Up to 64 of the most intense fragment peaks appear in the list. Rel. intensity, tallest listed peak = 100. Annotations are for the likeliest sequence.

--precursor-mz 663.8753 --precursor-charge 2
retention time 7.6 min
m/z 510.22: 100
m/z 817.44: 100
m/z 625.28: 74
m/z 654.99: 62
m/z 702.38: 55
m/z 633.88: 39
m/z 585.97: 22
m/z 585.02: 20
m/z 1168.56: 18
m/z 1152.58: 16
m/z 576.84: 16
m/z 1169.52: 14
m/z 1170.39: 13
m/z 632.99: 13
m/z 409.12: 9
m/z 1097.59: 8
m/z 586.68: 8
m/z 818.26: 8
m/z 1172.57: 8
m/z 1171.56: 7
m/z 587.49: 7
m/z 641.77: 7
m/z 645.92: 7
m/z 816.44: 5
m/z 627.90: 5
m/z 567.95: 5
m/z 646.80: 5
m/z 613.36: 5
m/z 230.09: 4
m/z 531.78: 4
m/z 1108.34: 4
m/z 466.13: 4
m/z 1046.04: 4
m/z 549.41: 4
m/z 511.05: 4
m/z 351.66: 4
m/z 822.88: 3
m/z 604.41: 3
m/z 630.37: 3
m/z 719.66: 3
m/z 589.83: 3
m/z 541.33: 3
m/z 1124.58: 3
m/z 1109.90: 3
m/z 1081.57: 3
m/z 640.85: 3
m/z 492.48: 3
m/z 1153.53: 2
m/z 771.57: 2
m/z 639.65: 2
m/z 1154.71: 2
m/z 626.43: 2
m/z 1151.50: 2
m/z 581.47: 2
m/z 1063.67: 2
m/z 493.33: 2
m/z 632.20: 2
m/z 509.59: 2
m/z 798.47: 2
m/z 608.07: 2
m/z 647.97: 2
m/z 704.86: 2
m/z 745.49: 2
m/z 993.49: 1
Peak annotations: y_4+ = 510.22, y_5+ +D = 625.28, b_2+ +[TMT6plex]-K[TMT6plex]D = 702.38, b_3+ +D = 817.44, b_5+ +YT = 1081.57, b_6+ +A = 1152.58, b_6++ = 576.84, b_5-H2O+ = 1063.67, a_6+ = 1124.58, precursor-H2O++ = 654.99, y_4+ isotope = 511.05, y_5+ isotope = 626.43, b_3+ isotope = 818.26, b_6+ isotope = 1153.53
Candidate sequences: {"[TMT6plex]-K[TMT6plex]DDYTAR": "high"}
Mass error: +1.2 ppm | Share of listed intensity explained: 59% | Bonds covered: 4 of 6 | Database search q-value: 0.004 | Measured neutral mass: 1325.736 Da | Residues the ladder does not order: K1-D2, Y4-T5

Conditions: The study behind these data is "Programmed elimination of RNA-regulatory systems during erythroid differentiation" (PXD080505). Species in the dataset: Homo sapiens and Mus musculus. The sample: material: sorted blood reticulocytes; method: TMT multiplexed, SPS-MS3 with FAIMS; fraction: BPRP fraction 03. Protein digestion was performed with trypsin. For these spectra the fragmentation method was CID. Fragment masses are of low resolution, good to about 0.5 m/z.